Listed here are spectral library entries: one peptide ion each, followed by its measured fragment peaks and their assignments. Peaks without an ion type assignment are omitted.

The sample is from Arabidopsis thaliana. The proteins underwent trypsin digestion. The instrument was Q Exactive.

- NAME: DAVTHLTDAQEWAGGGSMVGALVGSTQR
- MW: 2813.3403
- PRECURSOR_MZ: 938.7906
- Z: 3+
#m/z 相対強度 帰属
491.253 13 y4
548.281 36 y5
637.336 6 b6
647.347 20 y6
684.317 14 b12^2
719.839 10 b13^2
748.345 10 b14^2
760.441 17 y7
831.472 7 y8
839.875 5 b17-H2O^2
853.410 10 b8
888.494 100 y9
924.448 13 b9
987.566 48 y10
1052.497 24 b10
1118.594 21 y11
1181.552 81 b11
1205.630 12 y12
1367.640 30 b12
1376.697 68 y15
1438.664 26 b13
1447.744 38 y16
1495.699 10 b14
//
Conf.: 99%

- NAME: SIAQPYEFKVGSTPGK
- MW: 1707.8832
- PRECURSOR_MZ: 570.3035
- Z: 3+
#m/z 相対強度 帰属
546.292 13 y6
606.818 7 y11^2
645.355 17 y7
655.347 100 y12^2
665.327 5 int. PYEFK
710.868 24 y13-NH3^2
754.886 10 y14^2
773.459 9 y8
920.523 20 y9
1049.571 24 y10
1212.630 17 y11
1309.681 77 y12
//
Conf.: 99%

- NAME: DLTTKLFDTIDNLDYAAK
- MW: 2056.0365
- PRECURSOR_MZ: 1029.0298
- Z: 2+
#m/z 相対強度 帰属
431.207 4 b4
452.253 13 y4
541.297 3 b5-H2O
559.313 5 b5
567.286 7 y5
632.324 2 b11^2
654.385 7 b6-H2O
672.403 15 b6
794.409 10 y7
813.927 4 y14^2
819.462 9 b7
864.451 10 y15^2
909.432 8 y8
934.490 12 b8
1005.489 4 y9-NH3
1123.563 19 y10
1148.618 6 b10
1238.596 41 y11
1263.651 7 b11
1385.667 100 y12
1498.750 87 y13
1605.800 18 b14
//
Conf.: 99%

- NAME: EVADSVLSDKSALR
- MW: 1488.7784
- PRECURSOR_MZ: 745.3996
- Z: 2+
#m/z 相対強度 帰属
446.271 11 y4
484.203 14 b5-H2O
502.213 7 b5
538.313 28 y10^2
574.371 32 y5
595.825 16 y11^2
631.346 49 y12^2
680.875 8 y13^2
689.400 19 y6
736.392 54 precursor-H2O^2
776.430 72 y7
889.519 100 y8
988.587 27 y9
1075.616 47 y10
1190.638 43 y11
1261.681 80 y12
//
Conf.: 99%

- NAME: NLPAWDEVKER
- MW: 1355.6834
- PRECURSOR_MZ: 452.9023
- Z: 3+
#m/z 相対強度 帰属
377.195 29 y9^3
481.245 21 y7^2
516.763 48 y8^2
531.323 15 y4
565.288 55 y9^2
660.371 33 y5
775.394 69 y6
961.473 100 y7
1032.510 75 y8
//
Conf.: 99%